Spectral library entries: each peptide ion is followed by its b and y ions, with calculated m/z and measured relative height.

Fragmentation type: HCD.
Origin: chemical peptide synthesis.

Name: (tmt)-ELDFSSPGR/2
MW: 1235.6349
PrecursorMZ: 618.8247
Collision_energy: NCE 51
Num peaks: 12
175.119 52 y1
232.140 4 y2
329.193 25 y3
359.213 56 b1
416.225 7 y4
472.297 19 b2
503.257 6 y5
587.324 100 b3
650.326 18 y6
734.392 9 b4
821.424 4 b5
878.437 1 y8

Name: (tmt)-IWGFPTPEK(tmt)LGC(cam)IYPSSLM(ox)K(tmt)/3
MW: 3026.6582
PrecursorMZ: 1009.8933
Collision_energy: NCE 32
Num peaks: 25
343.254 100 b1
376.276 32 y1
454.260 11 y6^2
523.311 5 y2
529.334 37 b2
586.355 32 b3
636.395 5 y3
723.427 5 y4
733.423 68 b4
757.942 32 b9^2
814.484 26 b10^2
842.995 16 b11^2
907.512 42 y6
923.010 32 b12^2
931.524 16 b6
936.030 5 y12^2
979.552 37 b13^2
1049.078 16 y14^2
1061.084 53 b14^2
1070.575 16 y7
1148.128 21 y16^2
1183.659 5 y8
1250.173 5 y18^2
1343.213 11 y19^2
1400.712 5 y10

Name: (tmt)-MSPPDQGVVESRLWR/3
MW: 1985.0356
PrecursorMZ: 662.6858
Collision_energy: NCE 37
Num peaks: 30
175.119 48 y1
315.695 1 y4^2
359.211 41 y5^2
361.211 38 b1
423.733 3 y6^2
448.243 71 b2
473.267 4 y7^2
474.282 12 y3
522.801 4 y8^2
545.295 4 b3
551.312 6 y9^2
615.341 100 y10^2
672.855 4 y11^2
717.415 9 y5
721.381 10 y12^2
756.888 12 b12^2
757.375 71 b5
769.907 38 y13^2
813.423 32 y14^2
846.458 6 y6
906.469 14 b14^2
942.455 28 b7
945.526 9 y7
1041.524 9 b8
1044.595 1 y8
1101.616 3 y9
1140.592 1 b9
1229.675 3 y10
1269.635 3 b10
1441.755 3 y12

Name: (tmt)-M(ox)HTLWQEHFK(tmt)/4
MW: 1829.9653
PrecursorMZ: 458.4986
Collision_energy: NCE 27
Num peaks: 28
257.636 24 b2^2
262.176 5 y2^2
308.160 35 b3^2
330.705 20 y3^2
364.702 4 b4^2
368.533 2 y6^3
376.276 46 y1
377.206 4 b1
395.226 7 y4^2
406.227 8 y7^3
436.883 8 b8^3
439.910 2 y8^3
457.741 2 b5^2
459.256 41 y5^2
485.906 5 b9^3
514.265 23 b2
521.771 10 b6^2
523.344 66 y2
552.295 100 y6^2
586.292 11 b7^2
608.837 51 y7^2
615.312 3 b3
654.821 4 b8^2
659.361 23 y8^2
660.403 15 y3
728.396 3 b4
789.446 8 y4
917.504 2 y5

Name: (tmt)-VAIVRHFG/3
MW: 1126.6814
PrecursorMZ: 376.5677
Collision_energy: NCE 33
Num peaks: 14
223.108 18 y2
308.172 2 y5^2
329.239 25 b1
360.167 8 y3
384.768 100 b5^2
400.276 63 b2
453.298 36 b6^2
513.360 26 b3
516.268 15 y4
612.428 11 b4
615.336 20 y5
728.420 3 y6
768.529 10 b5
799.457 5 y7

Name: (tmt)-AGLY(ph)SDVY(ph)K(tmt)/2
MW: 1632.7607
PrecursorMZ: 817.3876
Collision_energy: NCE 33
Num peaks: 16
301.207 100 b1
358.229 40 b2
376.276 94 y1
471.313 53 b3
619.305 42 y2
714.343 32 b4
718.374 89 y3
801.375 18 b5
833.401 27 y4
916.401 86 b6
920.433 35 y5
1015.470 20 b7
1163.462 18 y6
1258.500 17 b8
1276.547 18 y7
1333.568 33 y8

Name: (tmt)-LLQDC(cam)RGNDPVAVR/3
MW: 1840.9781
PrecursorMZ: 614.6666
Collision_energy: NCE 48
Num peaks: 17
175.119 100 y1
271.176 2 y5^2
274.187 11 y2
343.254 69 b1
345.224 15 y3
444.293 6 y4
456.338 30 b2
508.281 2 b6^2
541.346 92 y5
572.288 3 y10^2
584.397 11 b3
593.814 3 b8^2
651.327 19 b9^2
699.424 19 b4
699.854 1 b10^2
827.437 3 y8
859.455 2 b5

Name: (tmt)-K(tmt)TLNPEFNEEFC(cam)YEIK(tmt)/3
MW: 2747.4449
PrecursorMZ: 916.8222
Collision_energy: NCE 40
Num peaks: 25
294.218 5 b1^2
344.742 17 b2^2
376.276 100 y1
401.284 23 b3^2
458.305 89 b4^2
489.360 55 y2
506.831 17 b5^2
571.353 87 b6^2
587.428 26 b1
618.402 35 y3
644.887 20 b7^2
688.476 16 b2
701.908 27 b8^2
766.430 16 b9^2
781.466 32 y4
801.560 13 b3
830.951 15 b10^2
915.603 66 b4
917.432 5 y12^2
941.496 27 y5
1088.565 19 y6
1141.698 15 b6
1217.607 7 y7
1288.767 4 b7
1346.650 3 y8

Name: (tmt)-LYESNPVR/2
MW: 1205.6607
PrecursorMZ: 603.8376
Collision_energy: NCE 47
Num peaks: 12
175.119 100 y1
274.187 4 y2
343.254 53 b1
371.240 29 y3
485.283 6 y4
506.318 37 b2
572.315 25 y5
635.360 45 b3
701.358 6 y6
722.392 38 b4
836.435 40 b5
864.421 15 y7